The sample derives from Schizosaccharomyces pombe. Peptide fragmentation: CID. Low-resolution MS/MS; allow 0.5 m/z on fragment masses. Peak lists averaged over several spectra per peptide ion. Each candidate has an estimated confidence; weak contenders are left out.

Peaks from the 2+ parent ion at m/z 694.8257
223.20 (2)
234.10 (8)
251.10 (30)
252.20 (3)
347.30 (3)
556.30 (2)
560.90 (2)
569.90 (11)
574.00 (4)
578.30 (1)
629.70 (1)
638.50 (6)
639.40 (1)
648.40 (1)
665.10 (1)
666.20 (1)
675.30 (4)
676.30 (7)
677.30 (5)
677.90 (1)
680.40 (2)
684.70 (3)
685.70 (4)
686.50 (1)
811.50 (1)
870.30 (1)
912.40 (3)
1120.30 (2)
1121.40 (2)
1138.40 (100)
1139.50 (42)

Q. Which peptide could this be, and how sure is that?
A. LHPETYENTER - very strong

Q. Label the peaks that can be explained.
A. 234.10 (b2-NH3); 251.10 (b2); 569.90 (y9²⁺); 578.30 (b5); 638.50 (y10²⁺); 685.70 (precursor-H2O²⁺); 912.40 (y7); 1138.40 (y9); 1139.50 (y9+i)

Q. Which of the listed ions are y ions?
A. y7, y9 and y10.

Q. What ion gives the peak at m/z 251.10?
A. The peak at m/z 251.10 comes from b2, that is, the first 2 residues (LH), charge 1+.

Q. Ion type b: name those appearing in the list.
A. b2 and b5.

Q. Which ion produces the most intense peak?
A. Peak m/z 1138.40 -> y9: the last 9 residues (PETYENTER), charge 1+.